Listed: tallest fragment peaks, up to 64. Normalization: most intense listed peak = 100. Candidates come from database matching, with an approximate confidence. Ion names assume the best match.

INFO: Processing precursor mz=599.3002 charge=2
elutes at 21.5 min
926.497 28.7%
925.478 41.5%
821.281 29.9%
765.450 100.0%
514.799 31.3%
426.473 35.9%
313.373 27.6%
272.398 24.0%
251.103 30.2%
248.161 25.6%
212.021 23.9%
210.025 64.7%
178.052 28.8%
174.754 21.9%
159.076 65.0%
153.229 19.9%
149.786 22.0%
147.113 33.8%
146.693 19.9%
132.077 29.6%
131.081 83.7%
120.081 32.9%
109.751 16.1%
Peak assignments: 147.11 y1 +K, 248.16 y2 +T, 765.45 y7, 925.48 y8 +C[Carbamidomethyl], 159.08 b2 +SA, 131.08 a2, 120.08 immonium F
Best hit: SANC[Carbamidomethyl]GFLSLTK
Assignment confidence: 0.99
PTMs: carbamidomethylation on C4; Calculated monoisotopic mass: 1196.5860 Da; Precursor error: -0.1 ppm; Bonds covered: 5 of 10; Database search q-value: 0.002; Neutral mass: 1196.586 Da; Stretches of unproven order: S1-A2, G5-L9

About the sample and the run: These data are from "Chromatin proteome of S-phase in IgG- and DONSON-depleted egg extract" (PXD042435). The sample originates from Xenopus laevis. Sample conditions: material: egg extract replicating chromatin; fraction: band 10. Digested with trypsin. The instrument was Orbitrap Fusion Lumos.